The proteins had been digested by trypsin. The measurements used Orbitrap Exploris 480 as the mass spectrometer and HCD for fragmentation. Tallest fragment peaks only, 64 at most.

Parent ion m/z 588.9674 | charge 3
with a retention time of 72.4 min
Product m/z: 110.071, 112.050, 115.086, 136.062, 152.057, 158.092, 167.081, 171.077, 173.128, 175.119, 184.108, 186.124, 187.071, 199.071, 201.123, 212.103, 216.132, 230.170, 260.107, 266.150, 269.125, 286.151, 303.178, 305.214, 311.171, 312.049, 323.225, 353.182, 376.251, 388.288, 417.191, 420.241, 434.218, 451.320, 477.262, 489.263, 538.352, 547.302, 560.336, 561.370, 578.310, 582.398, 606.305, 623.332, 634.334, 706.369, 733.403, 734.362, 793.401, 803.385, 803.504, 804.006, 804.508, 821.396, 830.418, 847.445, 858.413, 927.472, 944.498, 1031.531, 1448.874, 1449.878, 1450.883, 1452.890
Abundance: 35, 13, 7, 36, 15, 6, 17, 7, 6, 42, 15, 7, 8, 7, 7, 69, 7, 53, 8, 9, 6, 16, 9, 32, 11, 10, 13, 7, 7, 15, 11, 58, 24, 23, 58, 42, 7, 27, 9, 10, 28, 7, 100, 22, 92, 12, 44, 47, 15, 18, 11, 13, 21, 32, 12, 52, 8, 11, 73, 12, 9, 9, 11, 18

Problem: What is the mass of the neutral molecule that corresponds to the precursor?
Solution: 1763.880 Da. Working: subtract the proton mass 1.00728 from the m/z, then multiply by 3.

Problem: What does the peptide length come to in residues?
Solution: Its length is 13 residues.

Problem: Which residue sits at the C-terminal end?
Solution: Residue: arginine (R).

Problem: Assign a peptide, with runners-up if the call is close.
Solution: (tmtpro)-DGEQSPNVSLMQR [99%]

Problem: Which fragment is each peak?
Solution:
y1: 175.119
y2: 303.178
y3: 434.218
y4: 547.302
y5: 634.334
y6: 733.403
y7: 847.445
y8: 944.498
y9: 1031.531
b1: 420.241
b2: 477.262
b3: 606.305
b4: 734.362
b5: 821.396
y1-NH3: 158.092
y2-NH3: 286.151
y3-NH3: 417.191
y7-NH3: 830.418
y8-NH3: 927.472
b5-H2O: 803.385
a3: 578.310
a4: 706.369
a5: 793.401
int SL-CO: 173.128
int PN-CO: 184.108
int GE: 187.071
int SL: 201.123
int PN: 212.103
int MQ: 260.107
int PNV: 311.171
cleaved tag: 305.214

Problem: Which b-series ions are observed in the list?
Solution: b1, b2, b3, b4 and b5.